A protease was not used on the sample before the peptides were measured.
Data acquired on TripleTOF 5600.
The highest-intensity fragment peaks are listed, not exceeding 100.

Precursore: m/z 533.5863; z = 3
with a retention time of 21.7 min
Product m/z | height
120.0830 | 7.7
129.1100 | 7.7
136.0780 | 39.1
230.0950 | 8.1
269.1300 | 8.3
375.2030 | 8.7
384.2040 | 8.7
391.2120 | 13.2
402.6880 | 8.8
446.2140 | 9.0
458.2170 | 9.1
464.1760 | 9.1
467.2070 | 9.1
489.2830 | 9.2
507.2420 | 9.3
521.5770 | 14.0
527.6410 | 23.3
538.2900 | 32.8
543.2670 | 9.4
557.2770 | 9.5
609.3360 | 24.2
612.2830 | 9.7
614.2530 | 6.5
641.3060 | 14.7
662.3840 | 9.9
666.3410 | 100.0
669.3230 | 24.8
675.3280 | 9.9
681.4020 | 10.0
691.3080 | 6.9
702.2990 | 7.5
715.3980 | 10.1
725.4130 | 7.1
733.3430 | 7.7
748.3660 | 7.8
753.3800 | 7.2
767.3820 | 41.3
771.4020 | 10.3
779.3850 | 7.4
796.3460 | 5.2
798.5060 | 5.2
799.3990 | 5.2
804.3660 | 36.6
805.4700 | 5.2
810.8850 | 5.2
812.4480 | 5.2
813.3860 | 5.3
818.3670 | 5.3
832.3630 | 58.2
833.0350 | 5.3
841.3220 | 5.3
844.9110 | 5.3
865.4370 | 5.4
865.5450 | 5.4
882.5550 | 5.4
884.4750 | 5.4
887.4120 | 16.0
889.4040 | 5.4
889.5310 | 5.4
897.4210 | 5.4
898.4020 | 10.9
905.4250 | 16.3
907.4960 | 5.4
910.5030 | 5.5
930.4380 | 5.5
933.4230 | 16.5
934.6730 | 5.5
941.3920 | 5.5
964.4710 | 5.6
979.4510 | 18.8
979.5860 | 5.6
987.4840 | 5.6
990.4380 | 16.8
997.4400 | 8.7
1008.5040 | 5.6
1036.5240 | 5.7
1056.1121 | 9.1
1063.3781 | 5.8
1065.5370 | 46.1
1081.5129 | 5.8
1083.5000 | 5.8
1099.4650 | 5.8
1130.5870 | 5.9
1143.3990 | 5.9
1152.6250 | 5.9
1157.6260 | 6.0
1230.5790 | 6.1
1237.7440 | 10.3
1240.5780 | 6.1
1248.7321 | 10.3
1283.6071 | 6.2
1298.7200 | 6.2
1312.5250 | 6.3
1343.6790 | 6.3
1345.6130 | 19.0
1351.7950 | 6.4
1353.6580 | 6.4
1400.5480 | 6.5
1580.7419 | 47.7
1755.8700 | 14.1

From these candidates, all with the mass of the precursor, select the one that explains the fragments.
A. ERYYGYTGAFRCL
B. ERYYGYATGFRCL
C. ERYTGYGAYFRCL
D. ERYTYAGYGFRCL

A, i.e. ERYYGYTGAFRCL. Matched b and y fragment ions: 12 for A, 8 for B, 3 for C and 2 for D.

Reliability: firm
Fragment matches: [(666.3410, "y6"), (832.3630, "b6"), (767.3820, "y7"), (136.0780, "immonium Y"), (804.3660, "a6"), (538.2900, "y4"), (990.4380, "b8"), (933.4230, "b7"), (905.4250, "a7"), (391.2120, "y3"), (612.2830, "b4"), (467.2070, "b7²⁺"), (384.2040, "y7²⁺"), (120.0830, "immonium F"), (987.4840, "y9"), (930.4380, "y8")]